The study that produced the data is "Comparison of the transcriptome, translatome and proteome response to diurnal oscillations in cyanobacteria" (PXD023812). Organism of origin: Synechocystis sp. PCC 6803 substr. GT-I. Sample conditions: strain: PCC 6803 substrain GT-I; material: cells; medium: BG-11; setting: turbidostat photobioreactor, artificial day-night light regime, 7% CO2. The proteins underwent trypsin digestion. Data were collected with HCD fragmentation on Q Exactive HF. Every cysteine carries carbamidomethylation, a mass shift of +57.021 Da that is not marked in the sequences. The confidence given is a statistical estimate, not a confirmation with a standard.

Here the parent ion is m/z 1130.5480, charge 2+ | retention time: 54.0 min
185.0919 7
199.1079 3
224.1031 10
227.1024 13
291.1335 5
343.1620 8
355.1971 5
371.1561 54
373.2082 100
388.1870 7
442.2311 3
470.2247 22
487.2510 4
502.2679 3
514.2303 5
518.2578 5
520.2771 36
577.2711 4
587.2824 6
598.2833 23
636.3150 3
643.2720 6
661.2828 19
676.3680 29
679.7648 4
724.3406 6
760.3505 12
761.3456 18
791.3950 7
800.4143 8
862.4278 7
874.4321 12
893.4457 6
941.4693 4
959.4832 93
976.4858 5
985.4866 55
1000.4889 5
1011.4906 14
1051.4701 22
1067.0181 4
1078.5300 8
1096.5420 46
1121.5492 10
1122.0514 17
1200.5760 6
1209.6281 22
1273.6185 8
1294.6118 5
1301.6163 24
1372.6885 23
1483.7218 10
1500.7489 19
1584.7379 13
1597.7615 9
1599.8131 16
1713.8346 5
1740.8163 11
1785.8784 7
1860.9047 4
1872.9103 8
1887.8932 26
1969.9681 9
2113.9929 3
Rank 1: (fo)-VYPSGEVQYLHPADGVFPEK - likely
Identified fragments:
185.0919  internal PS
199.1079  internal PE-CO
227.1024  internal PE
291.1335  b2
343.1620  internal ADGV
355.1971  y3-H2O
371.1561  internal PSGE
373.2082  y3
388.1870  b3
470.2247  internal PSGEV
502.2679  y4-H2O
514.2303  b5-H2O
520.2771  y4
587.2824  internal PADGVF
598.2833  internal PSGEVQ
643.2720  b6-H2O
661.2828  b6
676.3680  y6
760.3505  b7
791.3950  y7
800.4143  y14 2+
862.4278  y8
893.4457  y16 2+
941.4693  y9-H2O
959.4832  y9
976.4858  y18-H2O 2+
985.4866  y18 2+
1051.4701  b9
1067.0181  y19 2+
1078.5300  y10-H2O
1096.5420  y10
1121.5492  prec-H2O 2+
1122.0514  prec-H2O 2+ isotope
1209.6281  y11
1273.6185  a11
1301.6163  b11
1372.6885  y12
1483.7218  y13-NH3
1500.7489  y13
1584.7379  b14
1599.8131  y14
1740.8163  b16
1785.8784  y16
1872.9103  y17
1887.8932  b17
1969.9681  y18
2113.9929  b19